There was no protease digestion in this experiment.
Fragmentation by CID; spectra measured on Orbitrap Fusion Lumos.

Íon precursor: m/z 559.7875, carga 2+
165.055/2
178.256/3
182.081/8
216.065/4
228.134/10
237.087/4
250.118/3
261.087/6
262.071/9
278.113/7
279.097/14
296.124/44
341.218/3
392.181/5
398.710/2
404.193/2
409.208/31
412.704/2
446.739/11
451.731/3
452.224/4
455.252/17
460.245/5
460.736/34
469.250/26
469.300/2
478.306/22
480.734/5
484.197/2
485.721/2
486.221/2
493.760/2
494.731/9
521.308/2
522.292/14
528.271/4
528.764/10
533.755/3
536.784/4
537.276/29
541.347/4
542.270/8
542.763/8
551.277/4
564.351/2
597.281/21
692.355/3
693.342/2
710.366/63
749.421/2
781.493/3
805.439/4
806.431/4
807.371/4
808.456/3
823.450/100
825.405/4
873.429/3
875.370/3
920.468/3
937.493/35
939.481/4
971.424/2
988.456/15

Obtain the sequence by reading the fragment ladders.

For the precursor at m/z 559.7875 in charge state 2+, the neutral mass is 1117.560 Da.

y series, reading in from the C-terminus, initial value water plus a proton (19.018):
y1 182.081: +163.063 = Y
y2 296.124: +114.043 = N
y3 409.208: +113.084 = L/I
y4 522.292: +113.084 = L/I
y6 749.421: +227.129 = a gap, perhaps A + R, or L/I + N, or Q + V
Subtracting the last y ion from MH+: 369.15 = residues left unassigned

b-ion ladder, read starting at the N-terminus, from a single proton (1.007):
b 484.197: +483.190 = residues left unassigned
b 597.281: +113.084 = L/I
b 710.366: +113.085 = L/I
b 823.450: +113.084 = L/I
b 937.493: +114.043 = N
The gap from the last b ion to the whole peptide (MH+, less water) is 163.06, which corresponds to Y

Given the precursor mass, the b ion at 484.197 and the y ion at 749.421 break bonds that are 114.04 apart: N

Sequence with mass gaps: [gap 369.15]NLLLNY. L is written for L/I.

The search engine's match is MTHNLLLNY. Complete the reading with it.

369.15 = MTH (calculated 369.147)
The whole peptide comes to 1117.559 Da, against 1117.560 measured.

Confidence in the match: near certain
Assigned peaks: 182.081 [y(1)], 228.134 [int NL], 278.113 [y(2)-H2O], 279.097 [y(2)-NH3], 296.124 [y(2)], 341.218 [int NLL], 392.181 [y(3)-NH3], 409.208 [y(3)], 460.245 [b(8)-H2O++], 460.736 [b(8)-NH3++], 469.250 [b(8)++], 484.197 [b(4)], 522.292 [y(4)], 551.277 [precursor-NH3++], 597.281 [b(5)], 692.355 [b(6)-H2O], 693.342 [b(6)-NH3], 710.366 [b(6)], 749.421 [y(6)], 805.439 [b(7)-H2O], 823.450 [b(7)], 920.468 [b(8)-NH3], 937.493 [b(8)]